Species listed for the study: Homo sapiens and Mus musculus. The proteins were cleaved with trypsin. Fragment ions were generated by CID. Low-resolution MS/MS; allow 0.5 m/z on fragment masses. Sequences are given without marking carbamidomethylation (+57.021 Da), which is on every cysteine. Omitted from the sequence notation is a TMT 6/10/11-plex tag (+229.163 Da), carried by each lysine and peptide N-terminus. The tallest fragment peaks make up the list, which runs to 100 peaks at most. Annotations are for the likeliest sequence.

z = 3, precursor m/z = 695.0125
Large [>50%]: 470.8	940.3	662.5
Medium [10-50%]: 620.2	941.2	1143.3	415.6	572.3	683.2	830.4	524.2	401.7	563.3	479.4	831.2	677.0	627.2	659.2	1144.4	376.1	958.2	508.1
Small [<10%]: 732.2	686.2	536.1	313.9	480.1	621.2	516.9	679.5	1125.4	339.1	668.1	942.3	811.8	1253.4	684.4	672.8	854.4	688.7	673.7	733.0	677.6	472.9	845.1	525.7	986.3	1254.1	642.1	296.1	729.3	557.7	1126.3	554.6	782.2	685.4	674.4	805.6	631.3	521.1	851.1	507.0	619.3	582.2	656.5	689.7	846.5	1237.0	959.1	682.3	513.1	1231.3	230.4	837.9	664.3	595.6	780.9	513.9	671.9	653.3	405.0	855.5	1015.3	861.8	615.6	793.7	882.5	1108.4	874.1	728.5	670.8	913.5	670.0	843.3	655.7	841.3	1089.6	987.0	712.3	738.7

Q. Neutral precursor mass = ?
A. 2082.016 Da, calculated as (m/z − 1.00728) × 3.

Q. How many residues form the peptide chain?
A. The peptide is 14 residues long.

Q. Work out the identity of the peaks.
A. y1 = 376.1, b6^2+ = 415.6, b7-H2O^2+ or y5^2+ = 470.8, b7^2+ = 479.4, b8^2+ = 508.1, y2 = 536.1, y7^2+ or b9-H2O^2+ = 563.3, b9^2+ = 572.3, b4 = 620.2, b4 iso1 = 621.2, y8^2+ = 627.2, y3 = 683.2, y3 iso1 = 684.4, y10^2+ = 732.2, b6 = 830.4, y4 = 843.3, y5 = 940.3, y5 iso1 = 941.2, b7 = 958.2, b7 iso1 = 959.1, b8 = 1015.3, b9 = 1143.3, b9 iso1 = 1144.4, y8 = 1253.4

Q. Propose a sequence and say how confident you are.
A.
- DAGM(ox)PIQGQPCFCK (99%)

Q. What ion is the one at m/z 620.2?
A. Ion: b4. m/z: 620.2. Corresponds to the first 4 residues (DAGM), charge 1+.